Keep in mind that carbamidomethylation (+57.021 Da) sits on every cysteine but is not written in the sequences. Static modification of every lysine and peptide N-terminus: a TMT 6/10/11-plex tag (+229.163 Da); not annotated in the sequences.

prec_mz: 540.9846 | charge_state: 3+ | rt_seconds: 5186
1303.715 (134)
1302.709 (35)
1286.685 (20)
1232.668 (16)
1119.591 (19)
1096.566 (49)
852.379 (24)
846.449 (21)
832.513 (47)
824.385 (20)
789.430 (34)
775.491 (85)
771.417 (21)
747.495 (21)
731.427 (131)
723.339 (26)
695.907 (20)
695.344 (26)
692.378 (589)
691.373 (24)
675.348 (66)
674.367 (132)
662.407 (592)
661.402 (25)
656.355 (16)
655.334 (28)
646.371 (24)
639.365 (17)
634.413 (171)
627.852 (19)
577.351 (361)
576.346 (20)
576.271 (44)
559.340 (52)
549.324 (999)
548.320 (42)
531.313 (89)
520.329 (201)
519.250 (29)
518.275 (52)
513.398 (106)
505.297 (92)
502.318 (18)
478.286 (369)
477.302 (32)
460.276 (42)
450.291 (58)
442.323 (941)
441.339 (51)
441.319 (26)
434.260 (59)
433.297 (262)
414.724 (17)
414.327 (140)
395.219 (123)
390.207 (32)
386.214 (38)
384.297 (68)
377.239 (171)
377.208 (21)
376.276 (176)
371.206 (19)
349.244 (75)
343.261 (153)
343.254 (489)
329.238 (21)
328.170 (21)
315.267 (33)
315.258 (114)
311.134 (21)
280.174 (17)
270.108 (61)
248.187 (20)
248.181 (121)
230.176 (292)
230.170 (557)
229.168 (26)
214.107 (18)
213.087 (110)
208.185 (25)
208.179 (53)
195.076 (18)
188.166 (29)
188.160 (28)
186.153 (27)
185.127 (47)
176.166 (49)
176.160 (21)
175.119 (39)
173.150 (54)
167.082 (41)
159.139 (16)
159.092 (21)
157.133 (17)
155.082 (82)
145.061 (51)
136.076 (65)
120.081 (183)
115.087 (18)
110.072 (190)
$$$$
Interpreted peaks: 376.276 -> y(1), 433.297 -> y(2), 520.329 -> y(3), 577.351 -> y(4), 692.378 -> y(5), 789.430 -> y(6), 395.219 -> y(6)^2, 846.449 -> y(7), 377.239 -> b(1), 478.286 -> b(2), 549.324 -> b(3), 662.407 -> b(4), 775.491 -> b(5), 832.513 -> b(6), 502.318 -> y(3)-H2O, 559.340 -> y(4)-H2O, 280.174 -> y(4)-H2O^2, 674.367 -> y(5)-H2O, 675.348 -> y(5)-NH3, 771.417 -> y(6)-H2O, 386.214 -> y(6)-H2O^2, 414.724 -> y(7)-H2O^2, 460.276 -> b(2)-H2O, 531.313 -> b(3)-H2O, 349.244 -> a(1), 450.291 -> a(2), 634.413 -> a(4), 747.495 -> a(5), 145.061 -> int. GS, 155.082 -> int. GP, 157.133 -> int. AI-CO, 185.127 -> int. AI, 213.087 -> int. PN[+0.9840], 270.108 -> int. GPN[+0.9840], 120.081 -> imm. F, 230.170 -> intact tag
Top hit: FTAIIGPN[+0.9840]GSGK
ID confidence: 0.99
Molecular formula: C68[13C]8H123N15[15N]2O21
Precursor error: +1.9 ppm
Explained intensity: 57%
Cleavages seen: 11 of 11
Taxon: Homo sapiens
Order not fixed by the main ion series: none

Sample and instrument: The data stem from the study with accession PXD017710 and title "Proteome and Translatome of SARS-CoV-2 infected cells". Sample organism: Homo sapiens. Digest: trypsin. The instrument in this experiment was Q Exactive HF; ions were fragmented by HCD.